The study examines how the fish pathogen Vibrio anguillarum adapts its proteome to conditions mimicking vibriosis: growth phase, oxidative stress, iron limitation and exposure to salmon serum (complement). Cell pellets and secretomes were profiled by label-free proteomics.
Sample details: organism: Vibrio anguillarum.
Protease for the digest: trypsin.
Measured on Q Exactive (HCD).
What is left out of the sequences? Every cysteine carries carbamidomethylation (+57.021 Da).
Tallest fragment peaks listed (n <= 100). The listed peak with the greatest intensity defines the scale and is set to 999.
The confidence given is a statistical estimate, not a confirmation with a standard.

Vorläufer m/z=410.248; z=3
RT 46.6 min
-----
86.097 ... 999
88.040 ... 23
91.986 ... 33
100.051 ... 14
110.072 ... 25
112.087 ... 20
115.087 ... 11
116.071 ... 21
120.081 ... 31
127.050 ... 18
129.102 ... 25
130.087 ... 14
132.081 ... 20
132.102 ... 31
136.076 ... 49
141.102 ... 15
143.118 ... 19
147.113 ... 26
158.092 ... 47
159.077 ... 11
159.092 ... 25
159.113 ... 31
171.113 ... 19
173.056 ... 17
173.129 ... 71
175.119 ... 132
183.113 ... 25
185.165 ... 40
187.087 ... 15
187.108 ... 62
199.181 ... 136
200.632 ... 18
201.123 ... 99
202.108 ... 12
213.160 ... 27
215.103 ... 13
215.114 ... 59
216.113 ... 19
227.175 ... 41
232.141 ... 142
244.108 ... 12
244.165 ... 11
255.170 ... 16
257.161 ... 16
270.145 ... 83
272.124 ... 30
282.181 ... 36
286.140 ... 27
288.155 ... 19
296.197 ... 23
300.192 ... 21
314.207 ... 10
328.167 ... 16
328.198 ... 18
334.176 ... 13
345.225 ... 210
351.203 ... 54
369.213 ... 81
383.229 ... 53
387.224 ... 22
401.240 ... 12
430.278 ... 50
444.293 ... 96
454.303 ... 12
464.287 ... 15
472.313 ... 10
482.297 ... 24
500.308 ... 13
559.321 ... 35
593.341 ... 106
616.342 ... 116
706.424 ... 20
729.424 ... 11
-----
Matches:
#1 ISLSVLGDVLGR (very high, 99%)
PTMs: none
Chemical formula: C54H97N15O17
Share of listed intensity explained: 72%
Neutral mass: 1227.722 Da
Fragment assignments:
175.12  y1 +R
232.14  y2 +G
345.23  y3 +L
444.29  y4 +V
559.32  y5 +D
616.34  y6 +G
729.42  y7 +L
201.12  b2 +IS
314.21  b3 +L
401.24  b4 +S
500.31  b5 +V
158.09  y1-NH3
215.11  y2-NH3
328.20  y3-NH3
183.11  b2-H2O
296.20  b3-H2O
383.23  b4-H2O
482.30  b5-H2O
173.13  a2
472.31  a5
143.12  internal LG-CO
159.11  internal SV-CO
171.11  internal LG
173.06  internal GD
185.17  internal VL-CO
187.11  internal SV
213.16  internal VL
215.10  internal DV
270.15  internal SLS-H2O
272.12  internal GDV
282.18  internal LSV-H2O
286.14  internal LGD
288.16  internal SLS
300.19  internal LSV
387.22  internal SLSV
86.10  imm(L/I)
88.04  imm(D)
112.09  imm(R-NH3)